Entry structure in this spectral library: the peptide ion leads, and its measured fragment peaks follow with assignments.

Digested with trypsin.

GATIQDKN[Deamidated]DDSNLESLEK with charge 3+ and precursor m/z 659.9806
147.113 215 y1
169.134 72
184.108 144
185.093 79
187.144 653 internal TI-CO
197.129 143 internal TI-H2O
212.103 360 b3-H2O
215.139 134 internal TI
226.083 142
226.119 184
227.066 76
230.114 422 b3
242.150 66 internal IQ
243.134 62 internal LE
244.093 229 internal QD
244.130 62 internal DK
250.118 53
258.145 303 y2-H2O
276.156 229 y2
297.192 503
315.203 59
325.187 348 b4-H2O
347.194 59
354.177 67
355.161 54
357.177 58 internal IQD
358.136 86
389.240 191 y3
410.238 72
470.188 87
476.270 633 y4
585.214 55
587.301 201 y5-H2O
605.315 999 y5
657.359 134
700.251 53
718.396 489 y6
727.398 133
727.898 223
728.403 243
747.418 135
754.349 80 y13^2
786.294 55
800.859 139
805.393 68
809.368 152 y14-H2O^2
809.859 580 y14-NH3^2
818.373 143 y14^2
818.871 188 y14^2+i
832.442 300 y7
874.917 82 y15^2
875.413 169 y15^2+i
902.467 64
919.481 262 y8
925.439 193 y16^2
932.464 57
944.445 74 b9
977.476 64
1034.495 150 y9
1059.456 86 b10
1149.528 218 y10
1264.545 352 y11
1392.643 59 y12
1863.415 63
Estimated probability: 95%

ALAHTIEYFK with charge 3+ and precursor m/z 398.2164
84.045 139 Imm-E-H2O
84.081 277 Imm-K-NH3
85.378 27
86.097 999 Imm-L/I
86.102 45
87.056 32
88.040 46
89.060 27
97.994 24
102.056 105 Imm-E
107.050 50
110.072 391 Imm-H
120.081 529 Imm-F
127.087 41
129.103 303 y1-H2O
130.086 229 y1-NH3
136.076 214 Imm-Y
136.086 31
143.118 39
147.113 272 y1
157.134 466 a2
159.092 113
159.112 28
166.087 32
175.119 55
181.109 55 internal AH-CO
183.150 56
183.892 26
187.145 40
192.076 52
199.073 54
199.435 29
209.104 477 internal AH
211.145 56
221.642 34
232.141 133
265.120 52
267.117 54
290.158 33
294.182 66 y2
308.172 143
310.150 33 internal AHT
345.226 129
381.039 335
407.241 63
442.278 538
457.245 43 y3
460.238 69 y7-H2O^2
469.242 57 y7^2
495.757 55 y8-H2O^2
504.758 52 y8^2
527.427 34
578.237 55
584.379 38
586.291 47 y4
636.314 206
699.364 36 y5
800.417 142 y6
Estimated probability: 99%

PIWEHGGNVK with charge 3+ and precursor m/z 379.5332
83.061 27
84.045 40 Imm-E-H2O
84.081 687 Imm-K-NH3
86.097 388 Imm-L/I
87.056 116 Imm-N
110.072 545 Imm-H
129.102 551 y1-H2O
130.065 134
130.087 391 y1-NH3
132.081 45
141.102 254
147.113 339 y1
157.133 22
159.092 375 Imm-W
170.060 32
183.149 999 a2
187.088 24
195.088 35 internal HG
211.145 117 b2
216.103 85
221.104 37
229.095 27 internal GGN
241.050 24
245.620 22
246.182 50 y2
249.098 47 internal EH-H2O
267.110 37 internal EH
272.177 145 internal IW-CO
288.135 25 internal WE-CO
299.102 42
300.169 160 internal IW
306.166 266 y6^2
316.130 35 internal WE
318.171 39
328.161 28 internal GGNV
334.726 25
361.683 45 y7-H2O^2
366.154 81 internal HGGN
370.688 45 y7^2
417.247 54 y4
437.226 33
446.210 111 b8^2
446.704 47
453.187 54 internal WEH
455.215 178 y8-NH3^2
463.728 304 y8^2
465.223 53
466.088 24
474.267 448 y5
483.234 31
520.273 89 y9^2
566.264 25
611.323 368 y6
652.236 24
664.245 55
681.271 94
682.262 30
722.359 95 y7-H2O
723.346 34 y7-NH3
740.369 223 y7
752.352 32
780.342 43
794.364 47
926.444 35 y8
Estimated probability: 99%

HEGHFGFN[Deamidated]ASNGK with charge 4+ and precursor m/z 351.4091
103.055 50
110.072 413 Imm-H
120.081 999 Imm-F
127.087 127
129.103 214 y1-H2O
130.086 117 y1-NH3
136.076 33
147.113 137 y1
155.082 69
159.076 32 internal AS
175.120 49
177.102 64 internal FG-CO
186.124 67 y2-H2O
187.108 15 y2-NH3
195.088 35 internal GH
202.083 25 internal SN
203.110 21 y4^2
204.134 322 y2
205.098 49 internal FG
217.101 189
231.098 53 b4^2
239.115 31 a2
249.099 29 b2-H2O
249.160 15
256.129 46
266.112 22
267.108 116 b2
283.140 62
284.125 34
289.133 26
290.636 37
301.150 171 y3-NH3
304.632 95 b5^2
306.120 60 b3-H2O
306.160 54
318.177 168 y3
324.132 69 b3
324.173 76
333.143 465 b6^2
370.173 44
387.198 26 y4-H2O
388.182 81 y4-NH3
392.679 214
405.209 313 y4
406.678 59 b7^2
415.191 42
419.244 161
433.195 138 a4
441.190 42
458.237 50 y5-H2O
459.227 27
461.189 389 b4
464.191 300 b8^2
467.191 47 internal FGFN[Deamidated]
476.246 66 y5
485.711 14
499.707 35 b9^2
550.285 267
556.221 15
608.256 27 b5
661.271 32
665.280 86 b6
790.315 40
812.342 32 b7
Estimated probability: 99%